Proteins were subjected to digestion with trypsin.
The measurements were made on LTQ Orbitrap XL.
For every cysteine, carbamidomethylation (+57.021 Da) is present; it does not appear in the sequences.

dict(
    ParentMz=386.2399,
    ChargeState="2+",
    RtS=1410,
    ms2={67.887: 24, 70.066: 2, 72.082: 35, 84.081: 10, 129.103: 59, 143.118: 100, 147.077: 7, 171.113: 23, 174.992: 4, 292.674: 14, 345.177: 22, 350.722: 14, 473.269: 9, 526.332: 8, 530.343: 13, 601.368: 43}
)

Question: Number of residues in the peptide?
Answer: A total of 8 residues.

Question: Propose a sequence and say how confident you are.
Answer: AVKKPTAG (near certain)

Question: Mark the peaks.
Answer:
70.07 imm(P)
72.08 imm(V)
84.08 imm(K-NH3)
143.12 a2+
147.08 y2+
171.11 b2+
292.67 y6-NH3++
345.18 y4+
350.72 y7++
473.27 y5+
601.37 y6+

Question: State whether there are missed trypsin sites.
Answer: Yes, 1: after K3.

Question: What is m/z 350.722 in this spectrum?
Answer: The peak at m/z 350.722 is the ion y7++, which here means the last 7 residues (VKKPTAG), charge 2+.

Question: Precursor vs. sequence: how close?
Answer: The deviation from the calculated m/z of 386.2398 is +0.3 ppm.

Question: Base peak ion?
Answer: For m/z 143.118, the assignment is a2+: the first 2 residues (AV), charge 1+, minus CO.